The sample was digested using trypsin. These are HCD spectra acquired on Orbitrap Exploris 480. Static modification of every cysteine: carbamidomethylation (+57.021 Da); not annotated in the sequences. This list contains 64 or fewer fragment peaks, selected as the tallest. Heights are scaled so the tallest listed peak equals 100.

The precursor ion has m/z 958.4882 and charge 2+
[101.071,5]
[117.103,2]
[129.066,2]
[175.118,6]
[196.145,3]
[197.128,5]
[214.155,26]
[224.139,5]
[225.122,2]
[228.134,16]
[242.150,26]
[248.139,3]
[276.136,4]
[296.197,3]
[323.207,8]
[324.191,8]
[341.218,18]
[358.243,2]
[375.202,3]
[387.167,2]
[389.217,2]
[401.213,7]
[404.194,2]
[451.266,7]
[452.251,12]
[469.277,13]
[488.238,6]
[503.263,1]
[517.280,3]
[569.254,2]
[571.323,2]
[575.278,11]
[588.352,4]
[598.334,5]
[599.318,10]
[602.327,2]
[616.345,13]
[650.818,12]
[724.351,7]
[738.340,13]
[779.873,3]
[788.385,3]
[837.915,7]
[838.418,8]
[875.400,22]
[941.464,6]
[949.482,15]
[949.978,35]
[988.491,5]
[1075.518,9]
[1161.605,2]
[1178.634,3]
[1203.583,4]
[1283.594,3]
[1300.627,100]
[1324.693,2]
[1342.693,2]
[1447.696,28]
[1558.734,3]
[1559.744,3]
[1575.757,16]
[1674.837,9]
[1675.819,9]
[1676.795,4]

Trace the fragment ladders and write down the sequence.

In neutral form, the 2+ precursor at m/z 958.4882 has a mass of 1914.962 Da.

From the C-terminus, the y series, with water plus one proton (19.018) as its origin:
y1 175.118: +156.100 = R
y3 401.213: +226.095 = a gap that fits E + P (order open)
y5 575.278: +174.065 = a gap consistent with S + S
y6 738.340: +163.062 = Y
y7 875.400: +137.060 = H
y8 988.491: +113.091 = L/I
y9 1075.518: +87.027 = S
y10 1203.583: +128.065 = Q
y11 1300.627: +97.044 = P
y12 1447.696: +147.069 = F
y13 1575.757: +128.061 = Q
y14 1674.837: +99.080 = V
MH+ minus the last y ion: 241.13 = a gap that fits L/I + Q (order open)

Stepping through the b ions from the N-terminus, beginning from a proton (1.007):
b2 242.150: +241.143 = a gap that fits L/I + Q (order open)
b3 341.218: +99.068 = V
b4 469.277: +128.059 = Q
b5 616.345: +147.068 = F
b(n) 1178.634: +562.289 = a gap, left open

Partial sequence: <241.143>VQFPQSLHY<174.065><226.095>R. Leu and Ile weigh the same, so both are written L.

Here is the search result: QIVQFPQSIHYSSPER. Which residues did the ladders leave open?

QI accounts for the 241.143 gap (calc. 241.143).
SS accounts for the 174.065 gap (calc. 174.064).
PE accounts for the 226.095 gap (calc. 226.095).
Total: 1914.959 Da calculated, 1914.962 Da from the precursor.

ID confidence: 99%
Labelled peaks:
101.071 a1
175.118 y1
214.155 a2
224.139 b2-H2O
225.122 b2-NH3
228.134 internal-VQ
242.150 b2
248.139 internal-QF-CO
276.136 internal-QF
323.207 b3-H2O
324.191 b3-NH3
341.218 b3
375.202 internal-VQF
401.213 y3
451.266 b4-H2O
452.251 b4-NH3
469.277 b4
575.278 y5
588.352 a5
598.334 b5-H2O
599.318 b5-NH3
616.345 b5
650.818 y11²⁺
724.351 y12²⁺
738.340 y6
779.873 y13-NH3²⁺
788.385 y13²⁺
837.915 y14²⁺
838.418 y14²⁺ isotope
875.400 y7
949.482 p-H2O²⁺
949.978 p-NH3²⁺
988.491 y8
1075.518 y9
1161.605 b10-NH3
1178.634 b10
1203.583 y10
1283.594 y11-NH3
1300.627 y11
1447.696 y12
1558.734 y13-NH3
1559.744 y13-NH3 isotope
1575.757 y13
1674.837 y14